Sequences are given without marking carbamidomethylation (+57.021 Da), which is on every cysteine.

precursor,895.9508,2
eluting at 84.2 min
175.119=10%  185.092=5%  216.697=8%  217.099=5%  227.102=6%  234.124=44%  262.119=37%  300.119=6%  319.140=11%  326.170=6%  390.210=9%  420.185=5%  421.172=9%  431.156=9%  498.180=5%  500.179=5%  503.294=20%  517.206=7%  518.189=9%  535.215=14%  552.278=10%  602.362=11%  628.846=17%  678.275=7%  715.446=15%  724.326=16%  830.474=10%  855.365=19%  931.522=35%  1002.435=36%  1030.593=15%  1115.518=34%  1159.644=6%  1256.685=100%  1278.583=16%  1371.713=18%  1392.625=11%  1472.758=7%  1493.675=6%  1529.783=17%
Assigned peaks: 175.119 (y1 +R); 390.210 (y3 +NT); 503.294 (y4 +L); 602.362 (y5 +V); 715.446 (y6 +L); 830.474 (y7 +D); 931.522 (y8 +T); 1030.593 (y9 +V); 1256.685 (y11 +PE); 628.846 (y11++); 1371.713 (y12 +D); 1472.758 (y13 +T); 1529.783 (y14 +G); 262.119 (b2 +NF); 319.140 (b3 +G); 420.185 (b4 +T); 535.215 (b5 +D); 517.206 (b5-H2O); 518.189 (b5-NH3); 234.124 (a2); 227.102 (internal PE); 326.170 (internal PEV); 421.172 (internal FGTD)
Sequence: NFGTDPEVTDLVLNTR
Match confidence: 0.99
Modified residues: none
Elemental formula: C77H123N21O28
Species: Bos taurus

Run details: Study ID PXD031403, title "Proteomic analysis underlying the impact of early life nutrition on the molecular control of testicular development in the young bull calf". Sample species: Bos taurus. The sample: material: testes parenchyma. Protein cleavage by trypsin. Fragment spectra were generated by HCD and measured on Q Exactive.